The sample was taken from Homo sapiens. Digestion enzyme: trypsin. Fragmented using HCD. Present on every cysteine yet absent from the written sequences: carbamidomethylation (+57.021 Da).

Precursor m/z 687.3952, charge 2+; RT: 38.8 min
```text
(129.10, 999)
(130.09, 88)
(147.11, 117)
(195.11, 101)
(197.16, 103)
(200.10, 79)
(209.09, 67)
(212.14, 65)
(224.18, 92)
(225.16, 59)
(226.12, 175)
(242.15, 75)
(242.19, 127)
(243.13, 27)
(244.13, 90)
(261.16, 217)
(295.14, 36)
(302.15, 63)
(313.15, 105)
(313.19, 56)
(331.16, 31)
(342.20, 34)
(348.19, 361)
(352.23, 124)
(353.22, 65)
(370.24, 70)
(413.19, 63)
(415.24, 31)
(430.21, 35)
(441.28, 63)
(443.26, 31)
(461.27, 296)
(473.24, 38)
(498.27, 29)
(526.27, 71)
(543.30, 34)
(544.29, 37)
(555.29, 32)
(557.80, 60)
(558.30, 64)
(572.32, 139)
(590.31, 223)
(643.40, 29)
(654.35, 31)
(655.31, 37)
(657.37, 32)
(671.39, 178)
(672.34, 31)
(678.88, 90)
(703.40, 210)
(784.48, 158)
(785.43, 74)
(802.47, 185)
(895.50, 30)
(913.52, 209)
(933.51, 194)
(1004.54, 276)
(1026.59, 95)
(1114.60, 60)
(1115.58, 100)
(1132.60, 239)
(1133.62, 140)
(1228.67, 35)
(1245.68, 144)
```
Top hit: KLQAMVIEISNK - 99%
Error: +0.7 ppm | Matched intensity: 84% | Source protein: Cyclic AMP-responsive element-binding protein 3 (CREB3, O43889) | Organism: Homo sapiens | Measured neutral mass: 1372.776 Da
Peak identities: 147.11 is y1; 261.16 is y2; 348.19 is y3; 461.27 is y4; 590.31 is y5; 703.40 is y6; 802.47 is y7; 933.51 is y8; 1004.54 is y9; 1132.60 is y10; 1245.68 is y11; 242.19 is b2; 370.24 is b3; 441.28 is b4; 572.32 is b5; 671.39 is b6; 784.48 is b7; 913.52 is b8; 1026.59 is b9; 129.10 is y1-18; 130.09 is y1-17; 244.13 is y2-17; 331.16 is y3-17; 443.26 is y4-18; 785.43 is y7-17; 1114.60 is y10-18; 1115.58 is y10-17; 557.80 is y10-18^2; 1228.67 is y11-17; 224.18 is b2-18; 225.16 is b2-17; 352.23 is b3-18; 353.22 is b3-17; 555.29 is b5-17; 895.50 is b8-18; 643.40 is a6; 678.88 is parent-17^2; 200.10 is internal-QA; 242.15 is internal-LQ; 243.13 is internal-IE; 302.15 is internal-AMV; 313.19 is internal-LQA; 342.20 is internal-VIE; 415.24 is internal-AMVI; 430.21 is internal-QAMV; 473.24 is internal-MVIE; 558.30 is y10-18^2+i